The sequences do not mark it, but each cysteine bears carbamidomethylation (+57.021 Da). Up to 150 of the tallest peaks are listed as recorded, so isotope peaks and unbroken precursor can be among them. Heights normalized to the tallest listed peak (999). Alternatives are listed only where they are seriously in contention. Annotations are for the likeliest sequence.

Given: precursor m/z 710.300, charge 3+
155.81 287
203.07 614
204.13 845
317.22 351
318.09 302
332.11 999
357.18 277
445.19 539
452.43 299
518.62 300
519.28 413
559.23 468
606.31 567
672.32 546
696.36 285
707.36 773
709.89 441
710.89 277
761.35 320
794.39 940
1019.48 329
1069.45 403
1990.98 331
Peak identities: 203.07: b2, 204.13: y2, 317.22: y3, 318.09: int. DSD, 332.11: b3, 357.18: int. ELN, 445.19: b4, 519.28: y5, 559.23: b5, 606.31: y6, 672.32: b6, 707.36: y7, 794.39: y8, 1069.45: y10
Suggested sequence: SDELNIADSDDCSTSSDLGK
Conf.: 99%
Mods: only the fixed ones
Calculated mass: 2127.8750 Da
Backbone bonds with an ion: 12 of 19
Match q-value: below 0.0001
Residues whose order the peaks leave open: S1-D2, A7-D10, D11-C12, S16-D17, G19-K20

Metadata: Digest: trypsin. Instrument and fragmentation method: Orbitrap Exploris 480, HCD.